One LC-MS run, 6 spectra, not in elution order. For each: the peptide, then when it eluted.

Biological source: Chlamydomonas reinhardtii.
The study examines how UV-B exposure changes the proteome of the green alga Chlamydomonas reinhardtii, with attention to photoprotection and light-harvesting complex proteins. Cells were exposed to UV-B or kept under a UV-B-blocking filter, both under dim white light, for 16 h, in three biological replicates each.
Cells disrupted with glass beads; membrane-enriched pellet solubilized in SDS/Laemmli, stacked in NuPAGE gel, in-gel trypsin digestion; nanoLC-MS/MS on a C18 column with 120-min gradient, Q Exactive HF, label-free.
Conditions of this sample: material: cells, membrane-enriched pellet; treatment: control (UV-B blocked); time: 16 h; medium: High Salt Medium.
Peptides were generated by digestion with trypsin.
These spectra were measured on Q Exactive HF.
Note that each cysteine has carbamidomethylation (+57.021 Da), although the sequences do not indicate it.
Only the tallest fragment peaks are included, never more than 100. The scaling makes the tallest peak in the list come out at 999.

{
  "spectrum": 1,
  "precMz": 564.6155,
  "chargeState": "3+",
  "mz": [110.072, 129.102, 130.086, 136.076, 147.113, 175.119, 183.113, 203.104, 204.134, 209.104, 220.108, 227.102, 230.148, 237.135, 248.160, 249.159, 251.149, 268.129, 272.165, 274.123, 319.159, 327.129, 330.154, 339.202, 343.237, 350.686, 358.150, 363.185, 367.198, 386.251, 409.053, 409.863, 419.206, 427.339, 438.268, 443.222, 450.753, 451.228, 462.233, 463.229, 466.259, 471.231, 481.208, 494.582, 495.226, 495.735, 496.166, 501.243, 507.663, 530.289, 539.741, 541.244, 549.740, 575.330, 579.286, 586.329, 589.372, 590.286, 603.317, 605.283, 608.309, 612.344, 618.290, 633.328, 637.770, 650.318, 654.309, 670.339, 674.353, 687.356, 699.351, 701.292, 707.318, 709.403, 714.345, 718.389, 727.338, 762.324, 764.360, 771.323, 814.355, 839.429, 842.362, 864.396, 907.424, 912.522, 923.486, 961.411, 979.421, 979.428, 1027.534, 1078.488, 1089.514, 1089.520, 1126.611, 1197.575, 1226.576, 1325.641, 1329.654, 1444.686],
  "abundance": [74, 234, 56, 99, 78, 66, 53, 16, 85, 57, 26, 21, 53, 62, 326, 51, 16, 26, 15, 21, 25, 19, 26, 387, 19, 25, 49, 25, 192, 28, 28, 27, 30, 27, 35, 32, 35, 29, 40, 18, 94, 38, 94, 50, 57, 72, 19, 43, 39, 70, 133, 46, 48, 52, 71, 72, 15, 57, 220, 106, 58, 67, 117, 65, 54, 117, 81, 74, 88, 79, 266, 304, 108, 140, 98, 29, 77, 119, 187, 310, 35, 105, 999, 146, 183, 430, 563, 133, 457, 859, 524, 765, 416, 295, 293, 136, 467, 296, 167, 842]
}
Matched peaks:
- y1, 147.113
- y2, 248.160
- y3, 363.185
- y10, 1089.514
- y11, 1226.576
- y12, 1325.641
- y14³⁺, 494.582
- b3, 268.129
- b4, 367.198
- b13, 1329.654
- b14, 1444.686
- y1-H2O, 129.102
- y1-NH3, 130.086
- y2-H2O, 230.148
- y11-NH3²⁺, 605.283
- b15-H2O²⁺, 764.360
- a2, 183.113
- a4, 339.202
- imm H, 110.072
Suggested sequence: (pyro)-QVGVVHATRPGEDDTK (confidence 99%)
Eluted at 13.0 min

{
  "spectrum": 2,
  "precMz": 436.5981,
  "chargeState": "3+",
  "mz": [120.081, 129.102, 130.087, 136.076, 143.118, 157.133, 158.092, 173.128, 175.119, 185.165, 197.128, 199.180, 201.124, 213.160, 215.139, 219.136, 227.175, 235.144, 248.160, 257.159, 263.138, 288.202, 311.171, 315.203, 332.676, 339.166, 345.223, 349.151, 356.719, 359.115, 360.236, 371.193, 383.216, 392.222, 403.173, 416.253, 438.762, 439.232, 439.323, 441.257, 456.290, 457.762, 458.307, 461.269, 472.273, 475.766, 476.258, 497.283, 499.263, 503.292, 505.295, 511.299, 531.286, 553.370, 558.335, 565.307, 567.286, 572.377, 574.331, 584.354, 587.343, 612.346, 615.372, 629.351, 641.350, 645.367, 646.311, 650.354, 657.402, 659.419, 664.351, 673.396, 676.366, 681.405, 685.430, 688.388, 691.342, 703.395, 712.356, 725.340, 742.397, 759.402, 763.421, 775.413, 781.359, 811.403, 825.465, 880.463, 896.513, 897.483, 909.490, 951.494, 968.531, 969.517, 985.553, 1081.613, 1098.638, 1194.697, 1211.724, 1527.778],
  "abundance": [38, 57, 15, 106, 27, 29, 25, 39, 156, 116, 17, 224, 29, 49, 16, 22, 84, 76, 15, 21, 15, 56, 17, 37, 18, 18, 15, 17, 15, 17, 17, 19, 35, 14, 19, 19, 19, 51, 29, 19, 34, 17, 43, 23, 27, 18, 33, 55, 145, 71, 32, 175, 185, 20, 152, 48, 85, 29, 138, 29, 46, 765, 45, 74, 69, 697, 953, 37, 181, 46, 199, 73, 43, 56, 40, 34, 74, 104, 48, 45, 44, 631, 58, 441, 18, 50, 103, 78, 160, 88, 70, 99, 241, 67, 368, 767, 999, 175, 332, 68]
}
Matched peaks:
- y1, 175.119
- y5, 511.299
- y8, 897.483
- y9, 968.531
- y10, 1081.613
- y11, 1194.697
- b2, 227.175
- y1-NH3, 158.092
- y8-NH3, 880.463
- y9-NH3, 951.494
- y9-H2O²⁺, 475.766
- y9-NH3²⁺, 476.258
- b11-H2O²⁺, 558.335
- a2, 199.180
Suggested sequence: LLLATERPPAAR (confidence 98%)
Eluted at 17.4 min

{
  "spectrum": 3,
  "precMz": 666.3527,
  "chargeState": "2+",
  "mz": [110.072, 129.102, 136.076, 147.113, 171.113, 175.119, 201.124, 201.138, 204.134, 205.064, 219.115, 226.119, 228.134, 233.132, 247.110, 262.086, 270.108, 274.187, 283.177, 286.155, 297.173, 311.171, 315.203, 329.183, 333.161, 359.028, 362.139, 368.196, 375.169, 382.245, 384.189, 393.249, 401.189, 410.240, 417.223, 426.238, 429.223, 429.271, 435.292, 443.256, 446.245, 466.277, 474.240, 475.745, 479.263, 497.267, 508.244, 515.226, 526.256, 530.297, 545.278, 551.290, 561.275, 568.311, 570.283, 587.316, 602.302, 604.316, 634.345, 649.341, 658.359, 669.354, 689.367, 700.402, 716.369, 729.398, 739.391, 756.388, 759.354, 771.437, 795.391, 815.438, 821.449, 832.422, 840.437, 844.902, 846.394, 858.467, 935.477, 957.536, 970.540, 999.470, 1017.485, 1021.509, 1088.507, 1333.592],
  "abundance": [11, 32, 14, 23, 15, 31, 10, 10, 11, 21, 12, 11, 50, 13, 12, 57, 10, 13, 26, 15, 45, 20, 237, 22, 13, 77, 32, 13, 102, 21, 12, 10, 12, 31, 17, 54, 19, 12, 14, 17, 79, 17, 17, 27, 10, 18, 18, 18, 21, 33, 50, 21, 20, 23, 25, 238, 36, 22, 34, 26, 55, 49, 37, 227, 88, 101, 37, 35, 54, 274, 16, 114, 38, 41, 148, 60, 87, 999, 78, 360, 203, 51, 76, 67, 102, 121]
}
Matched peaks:
- y1, 147.113
- y3, 315.203
- y4, 443.256
- y5, 530.297
- y6, 587.316
- y7, 700.402
- y8, 771.437
- y9, 858.467
- y10, 957.536
- b2, 171.113
- b3, 228.134
- b4, 375.169
- b5, 474.240
- b6, 561.275
- y1-H2O, 129.102
- y2-NH3, 201.124
- y4-NH3, 426.238
- y6-NH3, 570.283
- b4-CH4SO, 311.171
- b5-CH4SO, 410.240
- b7-CH4SO, 568.311
- a5, 446.245
- internal GM(ox), 205.064
- internal M(ox)V-CO, 219.115
- internal QP, 226.119
- internal M(ox)V, 247.110
- internal GGM(ox), 262.086
- internal SALG, 329.183
- internal SQPA, 384.189
Suggested sequence: LGGM(ox)VSALGSQPAK (confidence 99%)
Eluted at 14.6 min

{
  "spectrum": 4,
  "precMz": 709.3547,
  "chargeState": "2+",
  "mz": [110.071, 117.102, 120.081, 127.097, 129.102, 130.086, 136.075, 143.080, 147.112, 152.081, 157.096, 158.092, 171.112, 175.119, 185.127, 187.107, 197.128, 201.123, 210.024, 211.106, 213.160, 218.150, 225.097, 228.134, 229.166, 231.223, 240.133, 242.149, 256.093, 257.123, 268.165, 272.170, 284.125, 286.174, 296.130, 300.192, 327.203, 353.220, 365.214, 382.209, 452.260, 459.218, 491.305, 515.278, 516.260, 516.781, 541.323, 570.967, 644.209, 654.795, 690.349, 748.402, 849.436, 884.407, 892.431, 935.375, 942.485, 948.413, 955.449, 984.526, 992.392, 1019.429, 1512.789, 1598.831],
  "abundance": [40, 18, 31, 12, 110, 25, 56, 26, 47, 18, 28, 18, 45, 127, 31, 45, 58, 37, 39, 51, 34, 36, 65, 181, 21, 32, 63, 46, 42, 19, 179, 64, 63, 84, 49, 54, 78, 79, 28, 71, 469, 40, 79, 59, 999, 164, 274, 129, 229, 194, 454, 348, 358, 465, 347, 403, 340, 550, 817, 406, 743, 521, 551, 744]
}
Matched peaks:
- y1, 175.119
- y2, 272.170
- y4, 516.260
- y8, 948.413
- y9, 1019.429
- b2, 187.107
- b3, 286.174
- y1-NH3, 158.092
- y4-CH4SO, 452.260
- y8-CH4SO, 884.407
- y9-CH4SO, 955.449
- b3-H2O, 268.165
- internal SVL, 300.192
Suggested sequence: VSVLASETDPM(ox)PR (confidence 99%)
Eluted at 16.9 min

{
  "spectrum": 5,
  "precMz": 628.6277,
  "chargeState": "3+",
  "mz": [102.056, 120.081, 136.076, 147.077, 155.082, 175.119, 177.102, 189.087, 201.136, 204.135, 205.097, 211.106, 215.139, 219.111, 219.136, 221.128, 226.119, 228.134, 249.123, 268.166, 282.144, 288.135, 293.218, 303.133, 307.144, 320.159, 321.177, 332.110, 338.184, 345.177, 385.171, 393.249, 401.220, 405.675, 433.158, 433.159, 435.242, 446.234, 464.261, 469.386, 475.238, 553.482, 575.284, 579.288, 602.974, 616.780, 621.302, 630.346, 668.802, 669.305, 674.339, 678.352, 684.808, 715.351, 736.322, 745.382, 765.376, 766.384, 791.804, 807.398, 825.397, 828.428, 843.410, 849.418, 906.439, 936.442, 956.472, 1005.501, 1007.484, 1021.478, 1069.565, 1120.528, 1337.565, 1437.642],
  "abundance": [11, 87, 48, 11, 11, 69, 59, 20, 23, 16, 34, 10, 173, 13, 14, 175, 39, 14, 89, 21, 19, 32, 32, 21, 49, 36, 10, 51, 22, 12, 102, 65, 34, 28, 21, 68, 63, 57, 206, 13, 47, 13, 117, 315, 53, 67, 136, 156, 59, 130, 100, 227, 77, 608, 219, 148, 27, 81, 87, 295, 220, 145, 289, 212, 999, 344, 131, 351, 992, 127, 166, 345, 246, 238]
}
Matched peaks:
- y2, 307.144
- y3, 435.242
- y5, 621.302
- y6, 736.322
- y7, 849.418
- y8, 906.439
- y9, 1005.501
- y10, 1120.528
- y12²⁺, 668.802
- y13, 1437.642
- y11-NH3²⁺, 616.780
- b3-H2O, 282.144
- a1, 102.056
- a2, 215.139
- internal SED, 332.110
- internal TSED, 433.158
- imm F, 120.081
Suggested sequence: EIGFTSEDVGLDADKCK (confidence 99%)
Eluted at 30.5 min

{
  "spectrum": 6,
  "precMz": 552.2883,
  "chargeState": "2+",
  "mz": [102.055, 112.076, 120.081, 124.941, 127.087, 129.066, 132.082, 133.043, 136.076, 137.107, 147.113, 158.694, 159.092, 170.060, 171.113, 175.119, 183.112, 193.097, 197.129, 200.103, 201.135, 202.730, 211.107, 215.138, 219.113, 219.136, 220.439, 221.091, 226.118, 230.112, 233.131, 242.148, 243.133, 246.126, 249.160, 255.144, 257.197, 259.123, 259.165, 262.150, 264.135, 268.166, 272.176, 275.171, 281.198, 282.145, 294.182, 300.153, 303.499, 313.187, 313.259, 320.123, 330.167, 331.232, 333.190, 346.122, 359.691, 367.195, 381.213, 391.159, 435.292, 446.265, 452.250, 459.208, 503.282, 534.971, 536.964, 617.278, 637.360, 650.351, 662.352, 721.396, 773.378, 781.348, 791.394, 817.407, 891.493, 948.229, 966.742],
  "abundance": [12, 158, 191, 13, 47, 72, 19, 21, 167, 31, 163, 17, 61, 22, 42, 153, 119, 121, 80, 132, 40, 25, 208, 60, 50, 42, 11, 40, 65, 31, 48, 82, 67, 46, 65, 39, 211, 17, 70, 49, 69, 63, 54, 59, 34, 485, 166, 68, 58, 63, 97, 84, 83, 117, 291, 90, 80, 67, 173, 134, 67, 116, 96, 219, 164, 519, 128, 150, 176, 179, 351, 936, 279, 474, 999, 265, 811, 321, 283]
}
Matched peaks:
- y1, 147.113
- y2, 333.190
- y5, 662.352
- y6, 791.394
- b2, 129.066
- b3, 200.103
- b4, 313.187
- y6-H2O, 773.378
- internal TDI, 330.167
- internal ETD, 346.122
- internal LETD, 459.208
- imm E, 102.055
- imm W, 159.092
Suggested sequence: GAALETDIWK (confidence 95%)
Eluted at 37.2 min